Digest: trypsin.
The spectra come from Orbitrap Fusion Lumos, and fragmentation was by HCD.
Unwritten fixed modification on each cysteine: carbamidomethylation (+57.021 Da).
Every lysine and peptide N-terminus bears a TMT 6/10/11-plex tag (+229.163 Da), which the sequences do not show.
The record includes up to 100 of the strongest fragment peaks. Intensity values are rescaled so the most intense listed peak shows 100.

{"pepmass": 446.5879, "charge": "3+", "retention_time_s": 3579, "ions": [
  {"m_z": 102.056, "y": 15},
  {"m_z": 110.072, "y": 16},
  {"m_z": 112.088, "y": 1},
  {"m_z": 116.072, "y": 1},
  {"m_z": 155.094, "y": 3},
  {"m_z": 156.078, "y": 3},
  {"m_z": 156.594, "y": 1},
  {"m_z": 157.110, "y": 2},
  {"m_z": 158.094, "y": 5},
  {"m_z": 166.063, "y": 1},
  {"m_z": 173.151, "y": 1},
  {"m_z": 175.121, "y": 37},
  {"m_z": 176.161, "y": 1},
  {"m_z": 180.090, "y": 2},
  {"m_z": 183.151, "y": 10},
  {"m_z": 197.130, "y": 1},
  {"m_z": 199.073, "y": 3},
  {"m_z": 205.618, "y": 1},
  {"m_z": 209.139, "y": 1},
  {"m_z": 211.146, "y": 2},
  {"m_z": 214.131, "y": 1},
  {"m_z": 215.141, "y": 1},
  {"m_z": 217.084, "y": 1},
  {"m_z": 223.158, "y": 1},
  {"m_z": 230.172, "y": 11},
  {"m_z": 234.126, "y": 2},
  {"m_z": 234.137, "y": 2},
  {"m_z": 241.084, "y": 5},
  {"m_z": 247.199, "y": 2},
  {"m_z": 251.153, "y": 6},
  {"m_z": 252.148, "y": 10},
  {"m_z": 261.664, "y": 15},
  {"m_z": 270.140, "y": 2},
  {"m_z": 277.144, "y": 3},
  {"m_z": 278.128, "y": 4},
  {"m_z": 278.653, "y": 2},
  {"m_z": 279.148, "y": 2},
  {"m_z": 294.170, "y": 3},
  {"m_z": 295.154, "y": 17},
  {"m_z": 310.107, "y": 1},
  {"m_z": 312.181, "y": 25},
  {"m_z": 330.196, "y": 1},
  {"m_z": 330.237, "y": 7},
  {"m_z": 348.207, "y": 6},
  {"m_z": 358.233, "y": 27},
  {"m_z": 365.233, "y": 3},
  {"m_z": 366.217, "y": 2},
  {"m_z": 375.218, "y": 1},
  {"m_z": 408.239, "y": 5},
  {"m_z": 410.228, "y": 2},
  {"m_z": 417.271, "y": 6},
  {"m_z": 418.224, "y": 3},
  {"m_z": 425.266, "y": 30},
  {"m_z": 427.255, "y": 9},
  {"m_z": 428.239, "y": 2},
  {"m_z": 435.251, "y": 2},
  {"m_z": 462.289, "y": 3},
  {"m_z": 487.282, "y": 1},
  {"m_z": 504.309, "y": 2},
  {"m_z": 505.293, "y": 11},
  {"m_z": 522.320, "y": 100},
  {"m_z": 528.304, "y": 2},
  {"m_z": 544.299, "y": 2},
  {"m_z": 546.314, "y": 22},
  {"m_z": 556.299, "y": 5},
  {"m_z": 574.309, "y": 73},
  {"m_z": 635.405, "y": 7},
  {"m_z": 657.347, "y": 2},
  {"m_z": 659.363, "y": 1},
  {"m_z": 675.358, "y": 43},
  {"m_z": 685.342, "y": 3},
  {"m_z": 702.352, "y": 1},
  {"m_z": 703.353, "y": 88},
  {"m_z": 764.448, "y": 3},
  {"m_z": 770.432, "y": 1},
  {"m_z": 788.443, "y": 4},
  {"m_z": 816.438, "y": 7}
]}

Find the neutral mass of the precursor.
1336.742 Da [(m/z − 1.00728) × 3].

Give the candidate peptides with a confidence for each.
QSEELPLHR (prob. 99%)

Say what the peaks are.
102.056 [immonium E]; 110.072 [immonium H]; 112.088 [immonium R-NH3]; 156.594 [y2^2]; 157.110 [y1-H2O]; 158.094 [y1-NH3]; 175.121 [y1]; 183.151 [internal LP-CO]; 199.073 [internal SE-H2O]; 211.146 [internal LP]; 217.084 [internal SE]; 223.158 [internal LH-CO]; 230.172 [whole tag]; 251.153 [internal LH]; 261.664 [y4^2]; 294.170 [y2-H2O]; 295.154 [y2-NH3]; 312.181 [y2]; 330.237 [a1]; 348.207 [internal PLH]; 358.233 [b1]; 408.239 [y3-NH3]; 417.271 [a2]; 425.266 [y3]; 427.255 [b2-H2O]; 428.239 [b2-NH3]; 504.309 [y4-H2O]; 505.293 [y4-NH3]; 522.320 [y4]; 546.314 [a3]; 556.299 [b3-H2O]; 574.309 [b3]; 635.405 [y5]; 675.358 [a4]; 685.342 [b4-H2O]; 703.353 [b4]; 764.448 [y6]; 788.443 [a5]; 816.438 [b5]

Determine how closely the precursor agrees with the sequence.
m/z calculated: 446.5840. Resulting error: +8.7 ppm.